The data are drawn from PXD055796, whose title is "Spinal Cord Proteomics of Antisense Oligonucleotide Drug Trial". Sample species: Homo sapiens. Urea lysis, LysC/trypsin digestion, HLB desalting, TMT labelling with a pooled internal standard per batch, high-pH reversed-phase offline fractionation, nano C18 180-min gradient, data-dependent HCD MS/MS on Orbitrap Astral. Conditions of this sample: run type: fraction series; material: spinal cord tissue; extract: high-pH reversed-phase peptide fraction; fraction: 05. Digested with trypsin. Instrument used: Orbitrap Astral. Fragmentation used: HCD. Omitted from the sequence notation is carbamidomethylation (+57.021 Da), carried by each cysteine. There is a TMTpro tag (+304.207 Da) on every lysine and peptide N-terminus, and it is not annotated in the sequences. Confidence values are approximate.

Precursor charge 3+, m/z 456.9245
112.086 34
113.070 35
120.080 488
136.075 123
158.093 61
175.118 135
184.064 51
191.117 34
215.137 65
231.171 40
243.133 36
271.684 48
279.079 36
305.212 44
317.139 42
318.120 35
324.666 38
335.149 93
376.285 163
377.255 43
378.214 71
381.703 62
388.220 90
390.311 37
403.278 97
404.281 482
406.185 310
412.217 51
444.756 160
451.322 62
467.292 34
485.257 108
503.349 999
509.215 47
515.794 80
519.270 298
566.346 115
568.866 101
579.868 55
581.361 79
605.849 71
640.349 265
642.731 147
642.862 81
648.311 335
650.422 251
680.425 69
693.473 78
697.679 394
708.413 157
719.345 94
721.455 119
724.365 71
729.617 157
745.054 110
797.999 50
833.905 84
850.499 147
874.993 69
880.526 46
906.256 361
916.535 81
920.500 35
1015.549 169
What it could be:
1. VVFAELACR (confident, 99%)
Calculated mass: 1367.7556 Da; Precursor error: -2.9 ppm; Share of listed intensity explained: 50%; Bonds covered: 8 of 8; Protein match: ATP-binding cassette sub-family F member 1 (ABCF1, Q8NE71); Position in protein: 751-759; Neutral mass: 1367.752 Da
Interpreted peaks:
  112.086 immonium R-NH3
  120.080 immonium F
  158.093 y1-NH3
  175.118 y1
  215.137 internal EL-CO
  243.133 internal EL
  305.212 whole tag
  317.139 y2-H2O
  318.120 y2-NH3
  335.149 y2
  376.285 a1
  404.281 b1
  406.185 y3
  503.349 b2
  519.270 y4
  648.311 y5
  650.422 b3
  719.345 y6
  721.455 b4
  850.499 b5